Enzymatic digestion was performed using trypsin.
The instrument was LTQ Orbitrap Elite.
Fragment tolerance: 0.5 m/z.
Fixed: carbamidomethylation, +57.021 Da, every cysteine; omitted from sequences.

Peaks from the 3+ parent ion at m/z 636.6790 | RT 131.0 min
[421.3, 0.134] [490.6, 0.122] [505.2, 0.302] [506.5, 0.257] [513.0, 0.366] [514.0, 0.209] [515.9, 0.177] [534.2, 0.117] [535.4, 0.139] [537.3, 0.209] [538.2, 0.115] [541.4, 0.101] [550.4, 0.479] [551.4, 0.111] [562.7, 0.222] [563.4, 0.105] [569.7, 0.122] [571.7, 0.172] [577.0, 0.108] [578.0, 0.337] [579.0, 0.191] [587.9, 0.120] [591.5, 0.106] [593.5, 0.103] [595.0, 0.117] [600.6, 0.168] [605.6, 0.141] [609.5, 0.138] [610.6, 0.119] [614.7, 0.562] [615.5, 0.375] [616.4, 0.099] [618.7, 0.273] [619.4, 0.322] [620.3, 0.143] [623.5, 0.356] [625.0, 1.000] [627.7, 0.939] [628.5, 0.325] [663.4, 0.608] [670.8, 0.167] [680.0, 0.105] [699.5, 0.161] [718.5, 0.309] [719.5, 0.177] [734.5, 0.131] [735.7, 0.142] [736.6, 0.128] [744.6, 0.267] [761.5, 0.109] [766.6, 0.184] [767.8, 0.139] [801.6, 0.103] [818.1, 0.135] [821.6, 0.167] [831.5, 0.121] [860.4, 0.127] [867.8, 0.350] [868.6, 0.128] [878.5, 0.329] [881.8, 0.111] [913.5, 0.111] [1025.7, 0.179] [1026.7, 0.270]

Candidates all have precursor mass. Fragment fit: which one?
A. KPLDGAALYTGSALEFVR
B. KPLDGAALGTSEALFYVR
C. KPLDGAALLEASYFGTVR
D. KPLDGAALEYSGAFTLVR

Final answer: A, KPLDGAALYTGSALEFVR. In terms of matched b and y ions, the counts are 18 for A, 9 for B, 10 for C and 8 for D.

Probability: 99%
Explained peaks:
* 421.3 = y3
* 490.6 = y9²⁺
* 515.9 = b10²⁺
* 550.4 = y4
* 551.4 = y4 isotope
* 587.9 = b12²⁺
* 623.5 = b13²⁺
* 663.4 = y5
* 680.0 = b14²⁺
* 699.5 = y13²⁺
* 734.5 = y6
* 744.6 = b15²⁺
* 766.6 = b8
* 818.1 = b16²⁺
* 821.6 = y7
* 867.8 = b17²⁺
* 878.5 = y8